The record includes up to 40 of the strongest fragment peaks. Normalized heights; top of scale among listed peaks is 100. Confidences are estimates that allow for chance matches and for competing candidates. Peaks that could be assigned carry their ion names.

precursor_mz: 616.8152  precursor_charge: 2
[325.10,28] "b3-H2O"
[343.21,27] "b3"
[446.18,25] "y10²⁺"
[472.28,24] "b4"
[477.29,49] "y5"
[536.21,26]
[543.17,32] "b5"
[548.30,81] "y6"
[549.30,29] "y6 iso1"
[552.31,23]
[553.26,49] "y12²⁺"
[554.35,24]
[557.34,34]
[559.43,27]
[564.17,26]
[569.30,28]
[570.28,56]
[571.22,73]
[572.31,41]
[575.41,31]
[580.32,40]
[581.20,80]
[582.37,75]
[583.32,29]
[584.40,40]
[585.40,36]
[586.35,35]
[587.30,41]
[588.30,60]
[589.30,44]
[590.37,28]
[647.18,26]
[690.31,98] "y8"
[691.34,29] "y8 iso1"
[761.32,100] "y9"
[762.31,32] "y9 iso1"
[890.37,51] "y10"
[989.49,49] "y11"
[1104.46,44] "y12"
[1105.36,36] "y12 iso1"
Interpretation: KDVEAAAASGSAR - 99%
Monoisotopic mass: 1231.6157 Da | Mass error: +0.1 ppm | Matched intensity: 46% | Backbone bonds with an ion: 7 of 12 | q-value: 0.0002 | Protein: dihydrolipoyllysine-residue acetyltransferase (TCDM_04768, V5BFP9) | Order taken from the database: S9-R13

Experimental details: Species: Trypanosoma cruzi Dm28c. Recorded for this sample: strain: Dm28c; genotype: wild type. Digest: trypsin. Run on LTQ Orbitrap XL ETD. MS2 resolution: low (0.5 m/z tolerance).